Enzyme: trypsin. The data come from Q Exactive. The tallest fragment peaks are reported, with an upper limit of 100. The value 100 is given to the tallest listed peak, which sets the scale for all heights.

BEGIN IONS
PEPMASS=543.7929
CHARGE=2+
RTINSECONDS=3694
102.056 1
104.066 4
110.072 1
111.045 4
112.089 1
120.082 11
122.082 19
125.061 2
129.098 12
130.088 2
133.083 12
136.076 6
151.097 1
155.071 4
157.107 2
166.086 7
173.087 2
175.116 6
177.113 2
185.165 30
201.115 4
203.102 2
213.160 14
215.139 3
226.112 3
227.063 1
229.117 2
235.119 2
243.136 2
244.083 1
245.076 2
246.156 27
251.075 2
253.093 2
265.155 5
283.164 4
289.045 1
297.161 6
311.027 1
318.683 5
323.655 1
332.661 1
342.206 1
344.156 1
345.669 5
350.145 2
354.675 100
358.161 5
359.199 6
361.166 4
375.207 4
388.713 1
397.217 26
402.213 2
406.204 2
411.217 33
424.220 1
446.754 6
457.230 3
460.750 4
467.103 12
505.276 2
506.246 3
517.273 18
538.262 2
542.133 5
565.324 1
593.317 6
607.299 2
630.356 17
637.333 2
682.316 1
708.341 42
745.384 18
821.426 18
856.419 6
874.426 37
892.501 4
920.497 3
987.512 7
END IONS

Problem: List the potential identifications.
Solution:
- VLEDLGVDAR - 99%

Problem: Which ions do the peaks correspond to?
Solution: 102.056 [immonium E]; 112.089 [immonium R-NH3]; 157.107 [y1-H2O]; 185.165 [a2]; 213.160 [b2]; 246.156 [y2]; 342.206 [b3]; 344.156 [y3-NH3]; 358.161 [int LED]; 457.230 [b4]; 517.273 [y5]; 630.356 [y6]; 745.384 [y7]; 856.419 [y8-H2O]; 874.426 [y8]; 987.512 [y9]
Another precursor seems to contribute: TTRPHDLVF (2+, m/z 543.29): 166.086 [y1]; 203.102 [b2]; 265.155 [y2]; 593.317 [b5]; 708.341 [b6]; 821.426 [b7]; 920.497 [b8]